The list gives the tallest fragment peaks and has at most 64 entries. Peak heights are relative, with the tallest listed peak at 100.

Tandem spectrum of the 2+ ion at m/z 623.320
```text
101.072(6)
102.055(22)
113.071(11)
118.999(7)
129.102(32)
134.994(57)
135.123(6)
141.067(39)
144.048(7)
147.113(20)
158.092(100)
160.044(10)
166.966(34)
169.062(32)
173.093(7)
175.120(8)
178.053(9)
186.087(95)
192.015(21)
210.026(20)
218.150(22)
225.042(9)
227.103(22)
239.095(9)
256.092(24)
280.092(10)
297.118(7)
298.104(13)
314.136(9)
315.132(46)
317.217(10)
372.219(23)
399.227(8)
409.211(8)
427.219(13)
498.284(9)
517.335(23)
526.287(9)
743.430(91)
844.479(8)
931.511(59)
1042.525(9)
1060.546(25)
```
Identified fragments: a2 (158.092), b2 (186.087), y7 (743.430), y9 (931.511), b3 (315.132), y1-H2O (129.102), b2-NH3 (169.062), y10 (1060.546), y5 (517.335), y7^2 (372.219), int(PE) (227.103), y2 (218.150), E immonium (102.055), y1 (147.113), int(PESL) (427.219), b3-NH3 (298.104), y3 (317.217), int(PES) (314.136), int(PESLV) (526.287), y8 (844.479), b3-H2O (297.118)
Call: NAESTPESLVAK
Confidence in the match: confident
Mods: none; Formula: C52H88N14O21; Theoretical neutral mass: 1244.6248 Da; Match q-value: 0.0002; Protein match: Methylcytosine dioxygenase TET1 (Tet1, Q3URK3); Protein's organism: Mus musculus

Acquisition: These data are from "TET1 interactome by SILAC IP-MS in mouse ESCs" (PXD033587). Derived from Mus musculus. FLAG immunoprecipitation, SDS elution, SDS-PAGE with 5-7 gel slices per lane, trypsin digestion; nano reverse-phase C18 LC, LTQ-Orbitrap Velos with CID; SILAC light versus heavy (Lys6 or Lys8/Arg10) label swap. Experimental condition: material: embryonic stem cells; silac mix: Tet1 FLAG IP (light) vs empty vector IP (heavy). Protease for the digest: trypsin. Run on LTQ Orbitrap Velos, fragmented with HCD.